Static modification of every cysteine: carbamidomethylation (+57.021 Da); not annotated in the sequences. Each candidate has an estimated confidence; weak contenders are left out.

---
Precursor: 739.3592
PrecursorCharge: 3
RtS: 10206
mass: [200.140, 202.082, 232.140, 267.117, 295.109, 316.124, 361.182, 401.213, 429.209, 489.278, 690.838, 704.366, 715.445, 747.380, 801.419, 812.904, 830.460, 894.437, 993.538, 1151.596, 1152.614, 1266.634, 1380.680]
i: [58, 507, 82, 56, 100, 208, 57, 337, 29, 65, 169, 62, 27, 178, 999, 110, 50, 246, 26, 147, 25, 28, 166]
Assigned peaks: 232.140: y2 +GR, 361.182: y3 +E, 489.278: y4 +K, 715.445: y6 +LL, 830.460: y7 +D, 993.538: y8 +Y, 1151.596: y10 +GT, 1266.634: y11 +D, 1380.680: y12 +N, 690.838: y12^2, 747.380: y13^2 +I, 812.904: y14^2 +M, 894.437: y15^2 +Y, 202.082: b2 +NS, 316.124: b3 +N, 429.209: b4 +I, 401.213: a4, 267.117: internal YM-CO, 295.109: internal YM
Proposed sequence: NSNIYMINDGTYDLLKEGR
Certainty: confident
Also possible: nothing close
PTMs: none
Calculated mass: 2215.0579 Da
Species: Pseudomonas putida
Precursor neutral mass: 2215.056 Da
Residues the ladder does not order: N1-S2, G10-T11, G18-R19

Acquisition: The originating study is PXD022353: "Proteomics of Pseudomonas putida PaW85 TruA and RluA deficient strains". Organism(s): Pseudomonas putida KT2440. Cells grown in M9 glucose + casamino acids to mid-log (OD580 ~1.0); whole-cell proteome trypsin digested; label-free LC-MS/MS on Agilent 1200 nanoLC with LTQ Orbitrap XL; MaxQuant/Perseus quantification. Conditions of this sample: strain: PaW85 (KT2440 isogenic); material: whole cells; genotype: rluA deletion; medium: M9 glucose + casamino acids; time: mid-log phase. Proteolysis: trypsin. Measurements were performed with LTQ Orbitrap XL as the instrument.